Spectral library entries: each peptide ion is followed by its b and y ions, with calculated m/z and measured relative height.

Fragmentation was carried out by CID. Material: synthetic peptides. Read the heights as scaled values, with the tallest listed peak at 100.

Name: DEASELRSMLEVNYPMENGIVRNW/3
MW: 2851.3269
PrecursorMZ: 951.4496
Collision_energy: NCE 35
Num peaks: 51
316.114 2 b3
319.140 3 y2
344.200 1 y5 2+
401.190 1 b7 2+
403.146 1 b4
475.241 31 y3
494.254 1 y8 2+
510.227 1 b9 2+
532.189 1 b5
566.769 3 b10 2+
574.310 22 y4
608.301 33 y10 2+
631.290 12 b11 2+
687.394 5 y5
737.846 23 b13 2+
744.415 10 y6
746.854 8 y12 2+
796.388 15 y13 2+
801.374 8 b7
819.377 100 b14 2+
858.458 15 y7
860.909 10 y14 2+
867.904 9 b15 2+
888.406 6 b8
917.451 5 y15 2+
933.424 40 b16 2+
982.971 1 y16 2+
987.501 10 y8
997.945 4 b17 2+
1019.446 9 b9
1026.488 2 y17 2+
1054.967 6 b18 2+
1083.478 4 b19 2+
1104.538 2 y18 2+
1118.541 6 y9
1132.530 13 b10
1140.020 24 b20 2+
1161.080 2 y19 2+
1189.554 50 b21 2+
1215.594 65 y10
1225.601 1 y20 2+
1261.573 15 b11
1269.117 13 y21 2+
1360.641 14 b12
1378.657 10 y11
1474.684 13 b13
1492.700 8 y12
1591.769 1 y13
1637.748 16 b14
1720.811 1 y14
1865.841 1 b16

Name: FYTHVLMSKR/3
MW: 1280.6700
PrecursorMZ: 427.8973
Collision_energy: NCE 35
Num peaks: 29
152.111 1 y2 2+
175.119 4 y1
195.627 1 y3 2+
261.147 1 y4 2+
275.126 1 b4 2+
303.214 1 y2
311.139 7 b2
317.689 1 y5 2+
324.661 2 b5 2+
367.223 8 y6 2+
381.203 2 b6 2+
390.246 6 y3
412.187 5 b3
435.753 4 y7 2+
446.723 1 b7 2+
486.276 100 y8 2+
490.239 1 b8 2+
521.286 9 y4
549.246 2 b4
554.286 1 b9 2+
567.808 34 y9 2+
634.370 6 y5
648.314 2 b5
733.439 5 y6
761.398 2 b6
870.498 1 y7
892.439 1 b7
979.471 1 b8
1107.566 1 b9

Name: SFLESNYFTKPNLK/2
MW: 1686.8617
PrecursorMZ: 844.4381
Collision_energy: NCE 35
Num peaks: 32
235.108 1 b2
260.197 4 y2
348.192 9 b3
374.240 5 y3
424.255 1 y7 2+
471.293 100 y4
477.234 7 b4
505.787 1 y8 2+
564.266 6 b5
599.388 29 y5
606.325 20 y10 2+
609.295 1 b10 2+
657.822 1 b11 2+
670.846 23 y11 2+
678.309 3 b6
700.435 40 y6
714.843 2 b12 2+
727.388 41 y12 2+
771.385 5 b13 2+
800.922 9 y13 2+
847.504 4 y7
988.441 10 b8
1010.567 36 y8
1089.489 12 b9
1124.610 31 y9
1211.642 61 y10
1217.584 8 b10
1314.636 2 b11
1340.684 29 y11
1428.679 5 b12
1453.769 8 y12
1541.763 11 b13

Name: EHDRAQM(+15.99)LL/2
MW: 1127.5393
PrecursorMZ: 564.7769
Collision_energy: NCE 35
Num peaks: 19
245.186 12 y2
267.109 20 b2
305.141 2 b5 2+
374.213 2 y6 2+
382.136 6 b3
392.221 20 y3
431.726 1 y7 2+
442.688 31 b7 2+
499.230 100 b8 2+
500.256 57 y8 2+
520.280 16 y4
538.237 13 b4
591.317 6 y5
609.274 3 b5
737.333 8 b6
747.418 9 y6
862.445 54 y7
884.368 3 b7
997.452 2 b8

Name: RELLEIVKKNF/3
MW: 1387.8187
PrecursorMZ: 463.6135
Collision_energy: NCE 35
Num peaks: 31
166.086 14 y1
200.121 2 b3 2+
256.663 1 b4 2+
268.663 3 y4 2+
280.129 5 y2
286.151 3 b2
318.197 17 y5 2+
321.184 3 b5 2+
374.739 59 y6 2+
377.727 2 b6 2+
399.235 27 b3
408.224 20 y3
427.261 2 b7 2+
439.261 5 y7 2+
491.308 1 b8 2+
495.803 2 y8 2+
512.319 39 b4
536.319 39 y4
552.345 2 y9 2+
555.356 28 b9 2+
612.377 59 b10 2+
635.388 35 y5
641.362 100 b5
748.472 9 y6
754.446 25 b6
853.514 10 b7
877.514 3 y7
981.609 5 b8
990.598 1 y8
1103.682 1 y9
1109.704 1 b9

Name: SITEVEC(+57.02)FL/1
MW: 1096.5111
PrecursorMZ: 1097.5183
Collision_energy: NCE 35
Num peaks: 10
431.214 2 b4
439.201 3 y3
530.282 7 b5
568.244 8 y4
659.325 14 b6
667.312 9 y5
796.355 7 y6
819.355 34 b7
897.402 19 y7
966.424 100 b8

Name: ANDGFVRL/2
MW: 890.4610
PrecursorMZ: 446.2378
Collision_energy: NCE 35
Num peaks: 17
132.102 3 y1
186.087 34 b2
288.203 62 y2
296.184 1 y5 2+
301.114 33 b3
353.698 4 y6 2+
358.136 10 b4
380.690 26 b7 2+
387.271 91 y3
410.719 17 y7 2+
505.204 17 b5
534.340 31 y4
591.361 60 y5
604.273 11 b6
706.388 100 y6
760.374 15 b7
820.431 2 y7

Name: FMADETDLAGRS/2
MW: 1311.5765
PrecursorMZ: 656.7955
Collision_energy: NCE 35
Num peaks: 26
262.151 5 y2
279.116 29 b2
319.172 34 y3
350.153 12 b3
360.188 1 y7 2+
390.210 37 y4
424.709 1 y8 2+
465.180 15 b4
482.223 1 y9 2+
503.294 20 y5
517.741 8 y10 2+
583.261 7 y11 2+
594.223 14 b5
604.274 95 b11 2+
618.321 26 y6
695.271 5 b6
719.368 43 y7
810.297 11 b7
848.411 24 y8
923.382 14 b8
963.438 37 y9
994.419 19 b9
1034.475 100 y10
1051.440 3 b10
1165.515 2 y11
1207.541 1 b11

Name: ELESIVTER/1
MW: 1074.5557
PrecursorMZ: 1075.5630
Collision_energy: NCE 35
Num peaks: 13
304.162 1 y2
372.177 2 b3
405.209 5 y3
459.209 2 b4
504.278 5 y4
572.293 3 b5
617.362 5 y5
671.361 2 b6
704.394 100 y6
772.409 1 b7
833.436 6 y7
901.451 1 b8
946.520 61 y8

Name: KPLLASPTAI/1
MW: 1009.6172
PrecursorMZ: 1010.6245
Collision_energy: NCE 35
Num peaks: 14
304.187 6 y3
339.239 4 b3
401.239 13 y4
452.323 15 b4
488.271 6 y5
523.360 40 b5
559.309 1 y6
610.392 95 b6
672.393 7 y7
707.445 8 b7
785.477 11 y8
808.493 15 b8
879.530 100 b9
882.529 16 y9

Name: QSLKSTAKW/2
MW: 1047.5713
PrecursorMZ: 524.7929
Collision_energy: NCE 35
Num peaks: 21
205.097 100 y1
216.098 16 b2
229.142 1 b4 2+
253.142 1 y4 2+
323.182 1 b6 2+
329.182 20 b3
333.192 43 y2
360.706 11 y6 2+
417.248 25 y7 2+
422.748 70 b8 2+
457.277 9 b4
460.764 31 y8 2+
505.277 21 y4
544.309 2 b5
592.309 85 y5
645.357 9 b6
716.394 55 b7
720.404 37 y6
833.488 45 y7
844.489 91 b8
920.520 9 y8

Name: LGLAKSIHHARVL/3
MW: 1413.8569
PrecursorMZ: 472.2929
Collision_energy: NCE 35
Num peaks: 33
132.102 1 y1
171.113 6 b2
231.170 1 y2
242.168 13 b5 2+
284.197 7 b3
298.187 100 y5 2+
342.226 1 b7 2+
355.234 4 b4
366.717 16 y6 2+
387.271 9 y3
410.756 15 b8 2+
423.259 4 y7 2+
458.309 42 y4
466.775 2 y8 2+
479.285 9 b9 2+
483.329 2 b5
514.804 4 b10 2+
530.822 56 y9 2+
566.341 71 y10 2+
570.361 2 b6
592.854 1 b11 2+
595.367 47 y5
622.883 36 y11 2+
642.388 6 b12 2+
651.394 65 y12 2+
683.445 4 b7
732.426 6 y6
820.504 31 b8
845.510 2 y7
932.542 3 y8
957.563 1 b9
1060.637 1 y9
1131.675 1 y10

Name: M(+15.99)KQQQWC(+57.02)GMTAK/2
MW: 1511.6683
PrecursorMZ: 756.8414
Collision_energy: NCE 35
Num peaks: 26
218.150 3 y2
276.138 18 b2
319.198 19 y3
404.196 21 b3
450.238 7 y4
491.218 4 y8 2+
507.260 34 y5
532.226 12 b8 2+
532.255 12 b4
555.247 7 y9 2+
619.276 15 y10 2+
648.270 4 b10 2+
660.313 23 b5
667.290 58 y6
683.789 29 b11 2+
846.393 19 b6
853.370 98 y7
981.428 43 y8
1006.423 17 b7
1063.445 5 b8
1109.487 71 y9
1194.485 19 b9
1237.545 100 y10
1295.533 11 b10
1365.640 27 y11
1366.570 32 b11

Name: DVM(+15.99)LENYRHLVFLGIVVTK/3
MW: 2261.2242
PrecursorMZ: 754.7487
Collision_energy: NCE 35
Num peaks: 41
215.103 1 b2
248.160 5 y2
280.194 3 y5 2+
347.229 6 y3
362.138 7 b3
365.247 1 y7 2+
438.781 1 y8 2+
446.297 10 y4
475.222 7 b4
488.315 5 y9 2+
519.240 2 b8 2+
559.381 11 y5
587.769 41 b9 2+
604.265 11 b5
613.387 20 y11 2+
616.403 48 y6
644.311 87 b10 2+
691.438 31 y12 2+
693.845 100 b11 2+
718.308 20 b6
729.487 29 y7
767.380 33 b12 2+
772.969 13 y13 2+
823.922 49 b13 2+
829.991 32 y14 2+
876.555 87 y8
881.371 4 b7
894.512 66 y15 2+
951.054 42 y16 2+
975.624 66 y9
1008.043 50 b17 2+
1037.472 12 b8
1058.567 15 b18 2+
1074.106 7 y18 2+
1088.708 13 y10
1174.531 12 b9
1225.767 1 y11
1287.615 2 b10
1381.868 1 y12
1386.683 2 b11
1788.017 1 y15